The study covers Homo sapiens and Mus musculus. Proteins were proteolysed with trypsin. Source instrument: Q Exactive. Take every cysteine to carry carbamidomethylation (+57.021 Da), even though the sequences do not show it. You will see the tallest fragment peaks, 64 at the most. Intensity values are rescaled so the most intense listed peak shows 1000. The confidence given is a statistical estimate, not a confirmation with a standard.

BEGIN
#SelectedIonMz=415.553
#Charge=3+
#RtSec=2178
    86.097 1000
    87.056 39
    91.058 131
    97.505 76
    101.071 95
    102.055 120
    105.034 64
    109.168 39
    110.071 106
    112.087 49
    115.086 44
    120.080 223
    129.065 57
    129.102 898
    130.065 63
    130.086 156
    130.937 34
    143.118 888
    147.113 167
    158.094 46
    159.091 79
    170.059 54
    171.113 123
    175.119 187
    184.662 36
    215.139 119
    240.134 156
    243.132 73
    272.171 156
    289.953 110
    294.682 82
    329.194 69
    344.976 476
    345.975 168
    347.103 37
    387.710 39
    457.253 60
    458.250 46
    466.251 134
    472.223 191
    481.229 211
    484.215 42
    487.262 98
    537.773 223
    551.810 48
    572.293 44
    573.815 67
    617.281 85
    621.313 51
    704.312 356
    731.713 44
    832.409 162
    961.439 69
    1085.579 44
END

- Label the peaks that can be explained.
  m/z 175.12: y1 +R
m/z 272.17: y2 +P
m/z 329.19: y3 +G
m/z 457.25: y4 +Q
m/z 617.28: y5 +C
m/z 704.31: y6 +S
m/z 832.41: y7 +K
m/z 961.44: y8 +E
m/z 481.23: y8²⁺
m/z 537.77: y9²⁺ +I
m/z 171.11: b2 +GI
m/z 158.09: y1-NH3
m/z 472.22: y8-H2O²⁺
m/z 143.12: a2
m/z 215.14: int(IE-CO)
m/z 243.13: int(IE)
m/z 86.10: immonium L/I
m/z 101.07: immonium Q
m/z 102.06: immonium E
m/z 112.09: immonium R-NH3

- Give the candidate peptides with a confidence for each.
  GIIEKSCQGPR [almost certain]

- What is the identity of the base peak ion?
  m/z 86.097: immonium L/I, the immonium ion of leucine or isoleucine.

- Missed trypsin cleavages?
  1 left uncut: after K5.

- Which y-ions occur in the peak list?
  y1, y2, y3, y4, y5, y6, y7, y8 and y9.